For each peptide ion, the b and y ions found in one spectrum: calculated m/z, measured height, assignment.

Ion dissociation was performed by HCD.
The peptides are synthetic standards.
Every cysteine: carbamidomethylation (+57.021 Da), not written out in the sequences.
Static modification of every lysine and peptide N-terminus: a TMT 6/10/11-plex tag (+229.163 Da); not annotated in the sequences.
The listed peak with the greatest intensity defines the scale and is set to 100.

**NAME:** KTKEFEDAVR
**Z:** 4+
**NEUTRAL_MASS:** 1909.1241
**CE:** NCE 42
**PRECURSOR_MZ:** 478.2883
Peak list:
175.12 100 [y1]; 522.64 65 [b7+++]; 345.22 58 [y3]; 392.26 16 [b4+++]; 460.25 12 [y4]; 783.46 12 [b7++];
441.29 10 [b5+++]; 484.30 9 [b6+++]; 736.36 9 [y6]; 274.19 6 [y2]; 294.22 6 [b1++]; 589.29 6 [y5];
546.32 5 [b8+++]; 662.36 5 [y9++]; 579.34 4 [b9+++]; 865.41 4 [y7]; 344.74 3 [b2++]; 349.25 3 [b3+++];
611.84 3 [y8++]; 587.43 2 [b1]; 725.95 2 [b6++]

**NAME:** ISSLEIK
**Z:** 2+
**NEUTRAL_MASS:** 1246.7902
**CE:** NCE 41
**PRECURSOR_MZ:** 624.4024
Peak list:
759.45 100 [b5]; 376.28 89 [y1]; 343.25 60 [b1]; 517.32 55 [b3]; 905.55 54 [y6]; 489.36 52 [y2];
630.40 39 [b4]; 430.29 38 [b2]; 618.40 32 [y3]; 872.53 19 [b6]; 818.52 18 [y5]

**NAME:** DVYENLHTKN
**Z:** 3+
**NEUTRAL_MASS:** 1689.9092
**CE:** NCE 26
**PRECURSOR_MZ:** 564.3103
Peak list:
591.37 100 [y3]; 550.78 68 [b7++]; 963.50 53 [b6]; 850.41 49 [b5]; 364.72 48 [y4++]; 728.43 36 [y4];
601.31 34 [b8++]; 490.32 32 [y2]; 736.37 25 [b4]; 478.28 14 [y6++]; 607.33 12 [b3]; 421.26 8 [y5++];
444.27 5 [b2]; 345.20 4 [b1]; 673.87 4 [y9++]; 624.33 2 [y8++]; 841.51 1 [y5]

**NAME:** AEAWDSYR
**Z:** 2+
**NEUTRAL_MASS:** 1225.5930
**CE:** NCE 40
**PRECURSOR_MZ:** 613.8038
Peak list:
425.21 100 [y3]; 175.12 79 [y1]; 430.25 44 [b2]; 501.29 39 [b3]; 802.39 37 [b5]; 301.21 25 [b1];
797.36 11 [y6]; 338.18 10 [y2]; 687.37 9 [b4]; 889.43 9 [b6]; 540.24 5 [y4]; 926.40 4 [y7];
726.32 3 [y5]

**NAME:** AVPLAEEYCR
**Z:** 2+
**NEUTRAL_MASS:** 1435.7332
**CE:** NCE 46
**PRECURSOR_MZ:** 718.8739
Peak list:
301.21 100 [b1]; 400.28 50 [b2]; 175.12 27 [y1]; 610.41 16 [b4]; 498.21 12 [y3]; 681.45 9 [b5];
627.26 8 [y4]; 335.15 7 [y2]; 1037.47 7 [y8]; 497.33 4 [b3]; 810.49 4 [b6]; 827.34 4 [y6];
756.30 2 [y5]; 940.42 2 [y7]; 939.53 1 [b7]

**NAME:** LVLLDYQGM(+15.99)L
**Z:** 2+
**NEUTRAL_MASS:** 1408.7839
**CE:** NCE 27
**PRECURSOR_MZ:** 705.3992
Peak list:
783.52 100 [b5]; 1074.64 71 [b7]; 336.16 53 [y3]; 946.58 49 [b6]; 279.14 43 [y2]; 668.49 43 [b4];
555.41 35 [b3]; 1131.66 34 [b8]; 442.32 21 [b2]; 464.22 12 [y4]; 343.25 7 [b1]; 627.28 7 [y5];
742.31 3 [y6]; 1278.70 3 [b9]; 855.39 1 [y7]

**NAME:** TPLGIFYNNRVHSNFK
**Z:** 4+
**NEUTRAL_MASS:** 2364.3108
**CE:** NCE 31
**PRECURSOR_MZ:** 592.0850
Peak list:
598.38 100 [b4]; 754.40 71 [y10++]; 711.46 57 [b5]; 827.94 57 [y11++]; 376.28 43 [y1]; 672.87 43 [y9++];
523.34 29 [y2]; 552.29 29 [y11+++]; 331.22 14 [b1]; 637.39 14 [y3]; 724.42 14 [y4]; 752.93 14 [b11++]

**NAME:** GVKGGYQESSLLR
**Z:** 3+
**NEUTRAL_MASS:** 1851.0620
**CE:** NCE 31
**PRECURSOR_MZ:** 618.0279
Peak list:
782.94 100 [b11++]; 175.12 85 [y1]; 726.40 77 [b10++]; 783.45 77 [y12++]; 639.37 65 [b8++]; 839.48 65 [b12++];
575.35 58 [y5]; 510.82 35 [b6++]; 574.85 23 [b7++]; 682.88 23 [b9++]; 372.26 15 [b3++]; 733.91 15 [y11++];
429.28 12 [b5++]; 704.39 12 [y6]; 832.45 12 [y7]; 287.19 8 [b1]; 386.26 8 [b2]; 400.77 8 [b4++];
401.29 8 [y3]; 995.52 8 [y8]; 1052.54 8 [y9]; 288.20 4 [y2]; 488.32 4 [y4]

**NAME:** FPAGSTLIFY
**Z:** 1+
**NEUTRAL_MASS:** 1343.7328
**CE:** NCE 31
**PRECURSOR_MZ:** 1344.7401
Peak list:
903.51 100 [b7]; 1016.60 90 [b8]; 790.43 61 [b6]; 377.24 56 [b1]; 1163.67 31 [b9]; 689.38 22 [b5];
545.33 16 [b3]; 968.51 16 [y9]; 602.35 14 [b4]; 474.29 8 [b2]; 329.15 1 [y2]

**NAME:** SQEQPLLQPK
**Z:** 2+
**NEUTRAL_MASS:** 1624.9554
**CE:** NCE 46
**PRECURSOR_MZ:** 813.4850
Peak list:
473.33 100 [y2]; 574.30 95 [b3]; 702.36 91 [b4]; 317.20 73 [b1]; 445.26 64 [b2]; 376.28 41 [y1];
799.41 21 [b5]; 912.50 15 [b6]; 1025.58 4 [b7]; 601.39 2 [y3]; 714.47 2 [y4]

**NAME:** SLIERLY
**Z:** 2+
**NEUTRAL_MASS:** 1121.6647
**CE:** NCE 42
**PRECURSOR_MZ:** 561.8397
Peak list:
430.29 100 [b2]; 543.37 98 [b3]; 672.41 51 [b4]; 414.76 47 [b5++]; 317.20 39 [b1]; 451.27 31 [y3];
182.08 20 [y1]; 693.39 14 [y5]; 295.17 13 [y2]; 806.48 12 [y6]; 580.31 11 [y4]; 471.30 7 [b6++]

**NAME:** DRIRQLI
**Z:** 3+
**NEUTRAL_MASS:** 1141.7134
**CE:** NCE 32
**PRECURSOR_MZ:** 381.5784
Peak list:
385.75 100 [b4++]; 132.10 70 [y1]; 399.77 63 [y6++]; 345.20 56 [b1]; 251.15 41 [b2++]; 529.35 26 [y4];
642.43 22 [y5]; 506.32 19 [b6++]; 449.77 15 [b5++]; 245.19 11 [y2]; 307.69 7 [b3++]; 373.24 4 [y3]